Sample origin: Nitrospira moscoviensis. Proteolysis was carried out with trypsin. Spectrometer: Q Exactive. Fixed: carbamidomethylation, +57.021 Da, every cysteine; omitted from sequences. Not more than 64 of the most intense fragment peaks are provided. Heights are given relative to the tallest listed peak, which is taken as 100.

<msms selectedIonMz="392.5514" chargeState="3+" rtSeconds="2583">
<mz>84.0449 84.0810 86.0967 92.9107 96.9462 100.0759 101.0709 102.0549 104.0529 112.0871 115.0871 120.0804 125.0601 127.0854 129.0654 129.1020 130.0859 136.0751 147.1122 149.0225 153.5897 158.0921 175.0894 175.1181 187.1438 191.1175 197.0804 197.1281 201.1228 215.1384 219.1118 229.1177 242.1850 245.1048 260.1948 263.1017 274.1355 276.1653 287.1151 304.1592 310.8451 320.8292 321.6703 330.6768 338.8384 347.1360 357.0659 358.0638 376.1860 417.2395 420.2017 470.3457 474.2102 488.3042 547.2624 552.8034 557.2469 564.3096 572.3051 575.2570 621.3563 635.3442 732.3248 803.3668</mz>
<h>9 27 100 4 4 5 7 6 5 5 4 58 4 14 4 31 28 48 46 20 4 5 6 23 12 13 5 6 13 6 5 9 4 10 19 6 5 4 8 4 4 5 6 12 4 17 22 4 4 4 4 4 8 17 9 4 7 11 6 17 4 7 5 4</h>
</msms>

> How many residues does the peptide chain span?
Residues: 10.

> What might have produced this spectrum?
AMRDTLDIIK (secure, 99%)

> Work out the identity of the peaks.
84.0810: immonium K-NH3, 86.0967: immonium L/I, 104.0529: immonium M, 112.0871: immonium R-NH3, 129.1020: y1-H2O, 130.0859: y1-NH3, 147.1122: y1, 175.0894: a2, 187.1438: y3++, 242.1850: y2-H2O, 260.1948: y2, 474.2102: b4, 488.3042: y4, 547.2624: a5, 552.8034: y9++, 557.2469: b5-H2O, 575.2570: b5, 803.3668: b7

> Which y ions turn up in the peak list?
y1, y2, y3, y4 and y9.

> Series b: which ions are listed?
b4, b5 and b7.

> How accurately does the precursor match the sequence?
Against the calculated m/z of 392.5533, the error is -4.8 ppm.